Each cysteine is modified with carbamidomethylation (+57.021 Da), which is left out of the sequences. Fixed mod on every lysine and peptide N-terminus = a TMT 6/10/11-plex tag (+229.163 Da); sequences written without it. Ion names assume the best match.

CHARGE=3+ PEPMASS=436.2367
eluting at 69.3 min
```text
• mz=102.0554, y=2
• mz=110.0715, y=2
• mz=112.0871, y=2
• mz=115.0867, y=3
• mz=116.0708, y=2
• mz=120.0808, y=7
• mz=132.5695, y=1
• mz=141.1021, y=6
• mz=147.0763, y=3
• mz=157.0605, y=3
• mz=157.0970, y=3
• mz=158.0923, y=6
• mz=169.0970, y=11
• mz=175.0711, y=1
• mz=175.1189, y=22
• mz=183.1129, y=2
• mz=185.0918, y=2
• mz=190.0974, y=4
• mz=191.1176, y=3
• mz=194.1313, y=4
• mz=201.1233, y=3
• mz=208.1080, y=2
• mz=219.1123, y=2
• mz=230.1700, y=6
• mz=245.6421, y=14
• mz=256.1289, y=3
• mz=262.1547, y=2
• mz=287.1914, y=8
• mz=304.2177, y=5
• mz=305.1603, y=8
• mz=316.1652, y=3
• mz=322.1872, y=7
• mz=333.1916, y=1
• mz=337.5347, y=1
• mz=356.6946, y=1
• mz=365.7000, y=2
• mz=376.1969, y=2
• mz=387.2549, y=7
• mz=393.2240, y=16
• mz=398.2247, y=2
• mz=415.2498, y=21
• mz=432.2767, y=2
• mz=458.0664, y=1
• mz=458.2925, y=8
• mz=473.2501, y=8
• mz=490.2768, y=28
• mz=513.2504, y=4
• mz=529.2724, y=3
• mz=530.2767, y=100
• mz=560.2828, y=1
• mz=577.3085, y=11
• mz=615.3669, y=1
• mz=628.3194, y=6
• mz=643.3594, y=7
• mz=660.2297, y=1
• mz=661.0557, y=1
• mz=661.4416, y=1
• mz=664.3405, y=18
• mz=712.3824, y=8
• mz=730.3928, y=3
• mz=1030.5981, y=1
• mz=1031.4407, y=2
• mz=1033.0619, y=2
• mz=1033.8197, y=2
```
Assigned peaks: y1 175.1189, y2 322.1872, y3 393.2240, y4 490.2768, y4++ 245.6421, y5 577.3085, y6 664.3405, b1 287.1914, b2 415.2498, b3 530.2767, b4 643.3594, b5 730.3928, y1-NH3 158.0923, y2-NH3 305.1603, y3-NH3 376.1969, y4-NH3 473.2501, y5-NH3 560.2828, b2-NH3 398.2247, b3-NH3 513.2504, b5-H2O 712.3824, a2 387.2549, a4 615.3669, int PA-CO 141.1021, int SS-CO 147.0763, int SS-H2O 157.0605, int SP-CO 157.0970, int PA 169.0970, int SS 175.0711, int LS-H2O 183.1129, int SP 185.0918, int AF-CO 191.1176, int LS 201.1233, int AF 219.1123, int SPA 256.1289, int PAF 316.1652, immonium R-NH3 112.0871, immonium F 120.0808, tag ion 230.1700
Peptide matches:
1) GQDLSSPAFR | 99%
Modified residues: only the fixed ones | Formula: C54[13C]4H92N15[15N]O18 | Theoretical neutral mass: 1305.6880 Da | Mass error: +0.2 ppm | Bonds covered: 9 of 9 | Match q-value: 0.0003 | Species: Mus musculus | Observed mass: 1305.688 Da | Order taken from the database: none

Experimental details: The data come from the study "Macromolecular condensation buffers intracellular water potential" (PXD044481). The biological source of the sample is Mus musculus. Sample details: material: primary lung fibroblasts; tmt channels: control, hypoosmotic, hyperosmotic, low temperature, high temperature (duplicates) mixed in one run. The enzyme used for digestion was trypsin. Acquired on Q Exactive with HCD.